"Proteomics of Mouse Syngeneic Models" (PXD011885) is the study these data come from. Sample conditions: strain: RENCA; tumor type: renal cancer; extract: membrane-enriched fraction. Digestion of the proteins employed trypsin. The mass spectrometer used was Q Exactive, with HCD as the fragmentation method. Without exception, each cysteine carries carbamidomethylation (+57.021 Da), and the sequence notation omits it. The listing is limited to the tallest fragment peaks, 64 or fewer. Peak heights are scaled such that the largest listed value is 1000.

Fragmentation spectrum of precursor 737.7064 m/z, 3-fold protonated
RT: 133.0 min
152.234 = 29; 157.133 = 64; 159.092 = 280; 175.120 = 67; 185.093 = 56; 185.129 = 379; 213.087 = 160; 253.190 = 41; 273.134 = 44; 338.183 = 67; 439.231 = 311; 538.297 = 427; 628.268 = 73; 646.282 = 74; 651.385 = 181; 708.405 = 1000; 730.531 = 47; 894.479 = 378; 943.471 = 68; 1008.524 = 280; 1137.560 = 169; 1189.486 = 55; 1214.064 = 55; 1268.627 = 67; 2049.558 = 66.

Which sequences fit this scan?
1. IAIPDFGTGAMENWGLVTYR, probability 0.99

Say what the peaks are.
708.405 [y6+]; 538.297 [y4+]; 185.129 [b2+]; 894.479 [y7+]; 439.231 [y3+]; 1008.524 [y8+]; 159.092 [immonium W]; 651.385 [y5+]; 1137.560 [y9+]; 213.087 [int PD]; 943.471 [b10+]; 1268.627 [y10+]; 175.120 [y1+]; 338.183 [y2+]; 157.133 [a2+]; 185.093 [int PD-CO]